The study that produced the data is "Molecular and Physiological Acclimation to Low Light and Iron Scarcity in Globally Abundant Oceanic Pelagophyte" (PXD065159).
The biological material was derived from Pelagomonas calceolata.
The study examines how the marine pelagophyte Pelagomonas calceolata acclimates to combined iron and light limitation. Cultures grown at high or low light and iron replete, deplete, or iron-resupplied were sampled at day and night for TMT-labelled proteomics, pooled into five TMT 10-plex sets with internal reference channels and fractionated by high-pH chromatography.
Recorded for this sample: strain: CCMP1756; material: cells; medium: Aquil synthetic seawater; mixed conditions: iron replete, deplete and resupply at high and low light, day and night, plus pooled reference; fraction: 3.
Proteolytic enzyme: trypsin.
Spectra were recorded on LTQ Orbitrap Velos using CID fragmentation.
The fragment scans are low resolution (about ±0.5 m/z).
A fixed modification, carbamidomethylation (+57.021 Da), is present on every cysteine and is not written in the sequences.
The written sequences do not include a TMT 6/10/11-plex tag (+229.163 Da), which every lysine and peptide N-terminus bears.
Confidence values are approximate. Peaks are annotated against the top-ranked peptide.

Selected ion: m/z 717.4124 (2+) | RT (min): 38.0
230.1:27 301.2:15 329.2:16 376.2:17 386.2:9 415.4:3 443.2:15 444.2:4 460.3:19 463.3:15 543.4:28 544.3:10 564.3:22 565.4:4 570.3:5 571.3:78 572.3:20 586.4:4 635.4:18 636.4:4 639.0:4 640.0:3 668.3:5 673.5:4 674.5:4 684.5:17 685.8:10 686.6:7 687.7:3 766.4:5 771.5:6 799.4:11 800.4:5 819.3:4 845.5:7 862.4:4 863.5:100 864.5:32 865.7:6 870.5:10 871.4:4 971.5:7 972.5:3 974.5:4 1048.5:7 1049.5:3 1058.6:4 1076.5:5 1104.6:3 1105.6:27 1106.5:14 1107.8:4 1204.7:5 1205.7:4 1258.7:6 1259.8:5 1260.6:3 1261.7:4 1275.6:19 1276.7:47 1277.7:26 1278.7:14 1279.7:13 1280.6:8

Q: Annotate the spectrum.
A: 376.2 -> y1 | 463.3 -> y2 | 564.3 -> y3 | 635.4 -> y4 | 766.4 -> y5 | 863.5 -> y6 | 1048.5 -> y8 | 1105.6 -> y9 | 329.2 -> b1 | 386.2 -> b2 | 443.2 -> b3 | 571.3 -> b4 | 668.3 -> b5 | 799.4 -> b6 | 870.5 -> b7 | 971.5 -> b8 | 1058.6 -> b9 | 845.5 -> y6-18 | 974.5 -> y7-17 | 301.2 -> a1 | 543.4 -> a4 | 444.2 -> b3 13C | 565.4 -> y3 13C | 572.3 -> b4 13C | 636.4 -> y4 13C | 800.4 -> b6 13C | 864.5 -> y6 13C | 871.4 -> b7 13C | 972.5 -> b8 13C | 1049.5 -> y8 13C | 1106.5 -> y9 13C

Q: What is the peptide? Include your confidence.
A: VGGQPMATSK [99%]

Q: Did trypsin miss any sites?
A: The peptide contains none.

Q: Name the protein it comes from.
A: methionine--tRNA ligase (PCAL00307_LOCUS13405, A0A7S4E9B1), residues 722 to 731; the same sequence is also encoded elsewhere (other genes: 2).